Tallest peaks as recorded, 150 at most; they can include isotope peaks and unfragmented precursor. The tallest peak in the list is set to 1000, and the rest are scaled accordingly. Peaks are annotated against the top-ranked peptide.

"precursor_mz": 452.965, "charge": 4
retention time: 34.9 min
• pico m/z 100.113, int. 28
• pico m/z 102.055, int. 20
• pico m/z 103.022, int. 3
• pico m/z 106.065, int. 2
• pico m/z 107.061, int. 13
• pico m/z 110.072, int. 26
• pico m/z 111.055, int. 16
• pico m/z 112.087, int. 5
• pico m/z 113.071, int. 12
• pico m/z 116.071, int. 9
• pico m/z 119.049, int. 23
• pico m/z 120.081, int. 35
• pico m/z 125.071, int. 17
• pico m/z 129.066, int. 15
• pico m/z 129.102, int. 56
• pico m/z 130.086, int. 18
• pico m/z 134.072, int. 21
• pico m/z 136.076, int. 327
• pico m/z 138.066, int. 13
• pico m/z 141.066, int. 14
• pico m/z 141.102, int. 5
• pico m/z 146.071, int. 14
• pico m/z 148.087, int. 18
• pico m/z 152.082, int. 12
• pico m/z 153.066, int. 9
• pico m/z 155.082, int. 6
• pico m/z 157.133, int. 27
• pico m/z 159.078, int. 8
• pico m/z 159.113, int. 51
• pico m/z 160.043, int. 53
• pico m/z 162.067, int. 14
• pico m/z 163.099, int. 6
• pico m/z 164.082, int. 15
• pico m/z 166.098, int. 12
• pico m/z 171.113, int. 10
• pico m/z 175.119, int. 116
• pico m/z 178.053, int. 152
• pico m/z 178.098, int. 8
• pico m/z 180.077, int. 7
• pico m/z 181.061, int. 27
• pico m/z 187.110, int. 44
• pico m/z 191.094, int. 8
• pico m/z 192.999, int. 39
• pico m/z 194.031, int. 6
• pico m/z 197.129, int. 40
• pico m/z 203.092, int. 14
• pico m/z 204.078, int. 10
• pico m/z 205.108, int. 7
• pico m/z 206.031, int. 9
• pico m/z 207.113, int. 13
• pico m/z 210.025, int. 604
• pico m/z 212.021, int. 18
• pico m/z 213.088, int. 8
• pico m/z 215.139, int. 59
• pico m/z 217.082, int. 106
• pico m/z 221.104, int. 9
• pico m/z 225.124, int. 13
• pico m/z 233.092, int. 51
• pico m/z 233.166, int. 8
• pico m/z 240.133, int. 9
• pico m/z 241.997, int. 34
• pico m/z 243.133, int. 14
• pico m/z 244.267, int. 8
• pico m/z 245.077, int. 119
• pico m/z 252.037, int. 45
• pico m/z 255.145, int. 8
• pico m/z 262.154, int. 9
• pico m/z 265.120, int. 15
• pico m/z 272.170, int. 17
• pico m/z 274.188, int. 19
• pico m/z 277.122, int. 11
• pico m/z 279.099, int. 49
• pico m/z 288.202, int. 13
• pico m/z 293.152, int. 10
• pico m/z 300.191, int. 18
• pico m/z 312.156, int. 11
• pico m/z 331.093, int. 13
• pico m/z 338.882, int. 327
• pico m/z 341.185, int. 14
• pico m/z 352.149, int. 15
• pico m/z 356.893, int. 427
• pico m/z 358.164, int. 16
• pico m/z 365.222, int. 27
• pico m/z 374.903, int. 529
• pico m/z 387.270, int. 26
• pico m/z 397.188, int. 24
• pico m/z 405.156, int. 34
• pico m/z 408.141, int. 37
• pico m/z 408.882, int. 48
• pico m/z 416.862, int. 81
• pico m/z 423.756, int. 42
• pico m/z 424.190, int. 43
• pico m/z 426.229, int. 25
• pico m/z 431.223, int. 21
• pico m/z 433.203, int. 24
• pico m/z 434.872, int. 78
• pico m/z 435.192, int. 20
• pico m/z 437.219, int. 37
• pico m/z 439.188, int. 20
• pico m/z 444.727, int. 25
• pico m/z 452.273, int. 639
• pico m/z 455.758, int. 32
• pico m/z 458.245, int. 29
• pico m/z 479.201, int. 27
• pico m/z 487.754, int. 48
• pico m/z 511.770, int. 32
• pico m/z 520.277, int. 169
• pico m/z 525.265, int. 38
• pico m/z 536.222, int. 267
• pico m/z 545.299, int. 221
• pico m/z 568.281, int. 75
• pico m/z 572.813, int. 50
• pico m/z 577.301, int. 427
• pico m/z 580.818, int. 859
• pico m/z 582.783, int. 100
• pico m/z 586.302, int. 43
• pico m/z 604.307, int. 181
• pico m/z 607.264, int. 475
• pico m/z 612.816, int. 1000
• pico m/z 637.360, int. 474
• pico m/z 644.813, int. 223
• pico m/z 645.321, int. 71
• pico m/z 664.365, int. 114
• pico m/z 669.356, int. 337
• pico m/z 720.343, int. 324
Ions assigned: imm. E (102.06); imm. H (110.07); imm. R-NH3 (112.09); imm. Y (136.08); y1 (175.12); y2 (274.19); b2 (279.10); y3 (387.27); b3 (408.14); y7-CH4SO^2 (455.76); y7^2 (487.75); y10-CH4SO^2 (612.82); y10^2 (644.81)
Sequence: YDEIANEM(ox)RHM(ox)LVR
Assignment confidence: 90%
Theoretical neutral mass: 1807.8345 Da; Intensity explained: 18%; Cleavages seen: 7 of 13; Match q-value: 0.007; Precursor neutral mass: 1807.831 Da; Order not shown by the fragments: Y1-D2, A5-E7, M8-M11

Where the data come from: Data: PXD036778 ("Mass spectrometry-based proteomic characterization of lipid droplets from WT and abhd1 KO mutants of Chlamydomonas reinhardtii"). The sample comes from Chlamydomonas reinhardtii. Lipid droplets isolated by sucrose gradient flotation from French-press lysed N-starved cells, detergent and salt washed, trypsin digested, nanoLC-MS/MS on Q Exactive HF, label-free. Sample conditions: material: isolated lipid droplets; treatment: nitrogen starvation; genotype: abhd1-1 knockout. Protease for the digest: trypsin. The spectra were recorded on Q Exactive HF.